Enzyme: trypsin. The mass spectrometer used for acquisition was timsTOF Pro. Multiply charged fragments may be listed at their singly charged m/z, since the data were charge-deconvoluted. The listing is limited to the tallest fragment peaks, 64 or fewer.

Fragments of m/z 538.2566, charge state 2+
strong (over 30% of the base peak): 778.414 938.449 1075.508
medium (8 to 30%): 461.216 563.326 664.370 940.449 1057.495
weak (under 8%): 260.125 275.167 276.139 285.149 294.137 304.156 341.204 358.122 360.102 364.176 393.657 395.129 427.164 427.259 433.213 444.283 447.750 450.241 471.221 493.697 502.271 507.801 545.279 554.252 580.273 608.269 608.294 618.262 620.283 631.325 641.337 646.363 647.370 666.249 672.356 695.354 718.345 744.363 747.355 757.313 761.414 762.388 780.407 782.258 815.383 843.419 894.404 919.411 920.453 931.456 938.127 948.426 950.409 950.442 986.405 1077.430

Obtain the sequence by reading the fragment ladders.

At charge 2+, a precursor m/z of 538.2566 gives a neutral mass of 1074.499 Da.

Reading the y ions from the C-terminus, with water plus a proton (19.018) as the start:
y? 450.241: +431.223 = unidentified residues
y? 563.326: +113.085 = L/I
y? 664.370: +101.044 = T
y? 778.414: +114.044 = N
y? 938.449: +160.035 = C(+57.02)
MH+ exceeds the last y ion by 137.06, corresponding to H

What the steps support is HC[Carbamidomethyl]NTL{431.223}; they leave the rest open. I and L are not distinguished.

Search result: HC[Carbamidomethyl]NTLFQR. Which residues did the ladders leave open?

431.223: FQR, 431.228 by calculation
Calculated mass 1074.503 Da; observed 1074.499 Da.

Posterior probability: 99%
Interpreted peaks: 433.213 y3-NH3, 450.241 y3, 461.216 y7-NH3²⁺, 563.326 y4, 646.363 y5-H2O, 664.370 y5, 778.414 y6, 938.449 y7, 1075.508 precursor